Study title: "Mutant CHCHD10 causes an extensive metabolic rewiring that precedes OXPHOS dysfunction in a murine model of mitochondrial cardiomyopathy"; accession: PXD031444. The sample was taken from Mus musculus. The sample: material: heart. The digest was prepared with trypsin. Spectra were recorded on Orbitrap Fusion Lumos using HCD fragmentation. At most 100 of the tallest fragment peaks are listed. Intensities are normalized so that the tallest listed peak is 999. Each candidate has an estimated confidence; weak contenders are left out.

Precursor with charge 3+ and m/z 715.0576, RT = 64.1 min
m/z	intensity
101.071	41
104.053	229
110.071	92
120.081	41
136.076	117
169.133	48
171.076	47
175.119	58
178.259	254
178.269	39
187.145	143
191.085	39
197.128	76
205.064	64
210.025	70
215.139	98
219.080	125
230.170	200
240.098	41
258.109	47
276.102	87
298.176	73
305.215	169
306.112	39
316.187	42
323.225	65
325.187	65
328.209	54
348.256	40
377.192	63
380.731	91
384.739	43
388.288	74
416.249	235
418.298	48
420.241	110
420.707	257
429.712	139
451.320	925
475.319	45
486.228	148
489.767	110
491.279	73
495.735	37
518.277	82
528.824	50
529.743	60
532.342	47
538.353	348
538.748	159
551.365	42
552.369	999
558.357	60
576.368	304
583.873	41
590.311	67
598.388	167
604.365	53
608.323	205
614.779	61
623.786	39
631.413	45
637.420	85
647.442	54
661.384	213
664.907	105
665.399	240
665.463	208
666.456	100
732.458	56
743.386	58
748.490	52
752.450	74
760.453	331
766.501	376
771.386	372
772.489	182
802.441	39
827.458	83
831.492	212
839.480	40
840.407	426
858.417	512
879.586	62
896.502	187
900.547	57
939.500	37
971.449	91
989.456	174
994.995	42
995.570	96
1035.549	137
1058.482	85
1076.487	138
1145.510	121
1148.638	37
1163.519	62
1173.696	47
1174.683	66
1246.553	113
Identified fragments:
  451.320 y1 +K[+304.2071]
  552.369 y2 +T
  766.501 y4 +TL
  879.586 y5 +L
  420.241 b1 +[+304.2071]-D
  608.323 b3 +ST
  771.386 b4 +Y
  858.417 b5 +S
  989.456 b6 +M
  1076.487 b7 +S
  1163.519 b8 +S
  647.442 y3-18
  748.490 y4-18
  590.311 b3-18
  840.407 b5-18
  971.449 b6-18
  1058.482 b7-18
  1145.510 b8-18
  1246.553 b9-18
  743.386 a4
  187.145 internal-TL-28
  191.085 internal-SM-28
  197.128 internal-TL-18
  215.139 internal-TL
  219.080 internal-SM
  298.176 internal-TLT-18
  306.112 internal-SMS
  316.187 internal-TLT
  104.053 imm M
  136.076 imm Y
  305.215 cleaved tag
Candidate: [+304.2071]-DSTYSMSSTLTLTK[+304.2071]
Assignment confidence: almost certain
Molecular formula: C80[13C]14H157N17[15N]4O32S | Monoisotopic mass: 2142.1375 Da | Precursor mass error: +6.3 ppm | Share of listed intensity explained: 47% | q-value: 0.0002 | Observed mass: 2142.151 Da | Order not shown by the fragments: S2-T3, T11-L12
Looks chimeric with: [+304.2071]-ADIGVAM[+15.9949]GIVGSDVSK[+304.2071], 3+, precursor 715.07. Ions: b2 491.279, y2 538.353, b3 604.365, y3 637.420, b4 661.384, y4 752.450, b5 760.453, b6 831.492, y5 839.480, y6 896.502, y7 995.570, b8 1035.549, b9 1148.638